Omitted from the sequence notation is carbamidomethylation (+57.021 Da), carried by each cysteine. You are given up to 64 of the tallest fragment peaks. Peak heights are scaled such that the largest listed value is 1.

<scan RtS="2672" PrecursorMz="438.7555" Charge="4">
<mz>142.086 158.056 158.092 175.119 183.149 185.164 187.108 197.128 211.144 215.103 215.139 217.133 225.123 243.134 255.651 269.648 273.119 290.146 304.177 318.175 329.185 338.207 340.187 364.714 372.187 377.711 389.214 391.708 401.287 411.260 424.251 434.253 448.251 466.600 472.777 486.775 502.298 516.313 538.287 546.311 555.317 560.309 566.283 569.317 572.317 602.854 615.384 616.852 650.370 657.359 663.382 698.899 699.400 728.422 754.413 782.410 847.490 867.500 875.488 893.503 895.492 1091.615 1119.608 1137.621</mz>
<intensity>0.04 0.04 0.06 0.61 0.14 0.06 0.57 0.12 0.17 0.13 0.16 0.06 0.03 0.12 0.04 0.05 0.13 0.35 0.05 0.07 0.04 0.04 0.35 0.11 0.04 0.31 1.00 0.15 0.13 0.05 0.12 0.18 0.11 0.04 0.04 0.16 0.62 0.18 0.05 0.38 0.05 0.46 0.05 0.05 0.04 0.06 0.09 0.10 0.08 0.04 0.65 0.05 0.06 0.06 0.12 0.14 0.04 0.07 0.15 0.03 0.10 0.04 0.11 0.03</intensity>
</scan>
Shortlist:
- EILPHRFPFLLVDR (confidence 99%)
Mods: none | Elemental formula: C84H130N22O19 | Calculated mass: 1750.9883 Da | Share of listed intensity explained: 63% | Backbone bonds with an ion: 9 of 13 | Neutral mass: 1750.993 Da | Residues the ladder does not order: E1-I2, H5-F7, P8-F9
Ion assignments:
389.214 y(3)
502.298 y(4)
175.119 y(1)
187.108 internal-VD-CO
560.309 b(9)-H2O²⁺
290.146 y(2)
434.253 p-H2O⁴⁺
211.144 internal-LP
486.775 b(8)-H2O²⁺
215.139 a(2)
875.488 b(7)-H2O
782.410 internal-PHRFPF
183.149 internal-LP-CO
273.119 y(2)-NH3
215.103 internal-VD
243.134 b(2)
364.714 b(6)-H2O²⁺
1119.608 b(9)-H2O
616.852 b(10)-H2O²⁺
615.384 y(5)
650.370 y(10)²⁺
728.422 b(6)-H2O
699.400 y(11)²⁺ M+1
158.092 y(1)-NH3
538.287 internal-PHRF
698.899 y(11)²⁺
569.317 b(9)²⁺
304.177 internal-RF
372.187 y(3)-NH3
572.317 b(5)-H2O
338.207 b(3)-H2O
225.123 b(2)-H2O
893.503 b(7)
1137.621 b(9)

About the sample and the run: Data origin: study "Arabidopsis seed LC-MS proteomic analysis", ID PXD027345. This sample is of Arabidopsis thaliana origin. The sample: strain: Columbia-0; material: germinating seeds; genotype: wild type; extract: total protein, chloroform/methanol precipitation, tryptic digest. Digestion enzyme: trypsin. Mass spectrometer: Q Exactive HF. Fragmentation method: HCD.